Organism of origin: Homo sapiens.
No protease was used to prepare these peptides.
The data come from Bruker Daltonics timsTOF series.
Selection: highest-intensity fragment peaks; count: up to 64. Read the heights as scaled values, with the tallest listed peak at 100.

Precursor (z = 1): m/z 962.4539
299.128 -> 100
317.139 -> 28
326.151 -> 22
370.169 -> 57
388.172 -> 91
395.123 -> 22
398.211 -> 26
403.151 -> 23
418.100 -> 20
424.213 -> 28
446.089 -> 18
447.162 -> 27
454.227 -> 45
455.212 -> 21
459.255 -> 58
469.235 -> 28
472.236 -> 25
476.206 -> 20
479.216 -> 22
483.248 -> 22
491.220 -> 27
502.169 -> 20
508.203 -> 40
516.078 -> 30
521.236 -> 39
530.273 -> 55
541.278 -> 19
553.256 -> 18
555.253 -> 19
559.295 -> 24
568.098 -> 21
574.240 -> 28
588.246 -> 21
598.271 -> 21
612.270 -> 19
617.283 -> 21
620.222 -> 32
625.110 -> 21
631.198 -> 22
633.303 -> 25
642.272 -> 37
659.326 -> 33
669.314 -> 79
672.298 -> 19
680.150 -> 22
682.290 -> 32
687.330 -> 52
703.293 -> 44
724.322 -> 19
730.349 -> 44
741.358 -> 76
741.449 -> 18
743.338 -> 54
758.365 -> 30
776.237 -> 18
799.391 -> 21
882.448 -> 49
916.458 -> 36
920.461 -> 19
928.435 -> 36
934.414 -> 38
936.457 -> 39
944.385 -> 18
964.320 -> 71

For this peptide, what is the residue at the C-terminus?
Tryptophan, symbol W.

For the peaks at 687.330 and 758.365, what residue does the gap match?
gap=71.035; residue=alanine (A); residue mass=71.037

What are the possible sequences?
{"NTTAVAEAW": "very strong, 99%"}

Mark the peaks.
317.139 -> b3 | 370.169 -> b4-H2O | 388.172 -> b4 | 469.235 -> b5-H2O | 476.206 -> y4 | 541.278 -> b6-NH3 | 659.326 -> a7 | 669.314 -> b7-H2O | 687.330 -> b7 | 741.358 -> b8-NH3 | 758.365 -> b8

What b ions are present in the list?
b3, b4, b7 and b8.

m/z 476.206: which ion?
The signal at m/z 476.206 is annotated y4: the last 4 residues (AEAW), charge 1+.

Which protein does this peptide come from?
Tubulin alpha-1C chain (TUBA1C, Q9BQE3), residues 380 to 388.

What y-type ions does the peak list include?
y4.